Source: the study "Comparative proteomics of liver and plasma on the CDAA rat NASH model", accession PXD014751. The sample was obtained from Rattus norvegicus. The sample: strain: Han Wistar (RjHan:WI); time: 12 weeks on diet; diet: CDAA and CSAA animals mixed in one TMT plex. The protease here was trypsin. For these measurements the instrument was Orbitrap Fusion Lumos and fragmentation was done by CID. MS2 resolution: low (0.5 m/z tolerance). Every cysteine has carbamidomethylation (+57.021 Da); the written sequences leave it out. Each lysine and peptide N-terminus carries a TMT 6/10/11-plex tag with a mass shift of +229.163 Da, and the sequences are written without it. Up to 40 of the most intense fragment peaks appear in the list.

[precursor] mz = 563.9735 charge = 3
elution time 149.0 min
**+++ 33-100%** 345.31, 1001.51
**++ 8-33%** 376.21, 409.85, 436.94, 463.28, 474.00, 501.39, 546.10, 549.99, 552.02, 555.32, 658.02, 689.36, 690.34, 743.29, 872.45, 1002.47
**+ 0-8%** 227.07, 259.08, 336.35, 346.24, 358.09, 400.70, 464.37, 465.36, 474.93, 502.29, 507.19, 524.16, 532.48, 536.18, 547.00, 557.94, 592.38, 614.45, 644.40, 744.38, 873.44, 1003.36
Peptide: DIWVEEPESK
Certainty: very strong
Not ruled out: none found
PTMs: only the fixed ones
Calculated mass: 1688.9027 Da
Intensity explained: 78%
Bonds covered: 7 of 9
Protein match: Amine oxidase [flavin-containing] A (Maoa, P21396)
Protein positions: 470-479
Order taken from the database: D1-W3
Marked peaks: 376.21 y1, 463.28 y2, 592.38 y3, 689.36 y4, 409.85 y5²⁺, 474.00 y6²⁺, 644.40 b3, 743.29 b4, 872.45 b5, 436.94 b5²⁺, 1001.51 b6, 501.39 b6²⁺, 549.99 b7²⁺, 614.45 b8²⁺, 658.02 b9²⁺, 400.70 y5-H2O²⁺, 465.36 y6-H2O²⁺, 345.31 b1 or y4²⁺, 464.37 y2+i, 690.34 y4+i, 744.38 b4+i, 873.44 b5+i, 1002.47 b6+i